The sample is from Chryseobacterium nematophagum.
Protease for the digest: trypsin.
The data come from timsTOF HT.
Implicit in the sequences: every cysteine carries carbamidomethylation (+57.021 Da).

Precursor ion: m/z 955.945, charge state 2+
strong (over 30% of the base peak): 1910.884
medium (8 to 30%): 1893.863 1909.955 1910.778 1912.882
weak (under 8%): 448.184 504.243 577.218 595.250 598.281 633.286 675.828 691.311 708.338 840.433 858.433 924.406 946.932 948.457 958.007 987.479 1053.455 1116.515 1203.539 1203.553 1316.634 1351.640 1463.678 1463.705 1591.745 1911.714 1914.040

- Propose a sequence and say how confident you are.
  - NGFEFISEEPKEGADNK: secure, 99%

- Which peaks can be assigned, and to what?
  1910.884 → precursor
946.932 → precursor-H2O(2+)
858.433 → y8
1203.553 → y11
708.338 → b6
595.250 → b5
448.184 → b4
987.479 → y9
1116.515 → y10
1053.455 → b9
633.286 → y6
504.243 → y5
1316.634 → y12
1463.705 → y13
691.311 → b6-NH3
924.406 → b8

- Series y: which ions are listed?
  y5, y6, y8, y9, y10, y11, y12 and y13.

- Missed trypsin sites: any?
  No cut occurred after K11, so the count is 1.

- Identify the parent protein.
  Methylmalonyl-CoA epimerase (mce, A0A3M7LE78), residues 94 to 110.

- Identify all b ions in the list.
  b4, b5, b6, b8 and b9.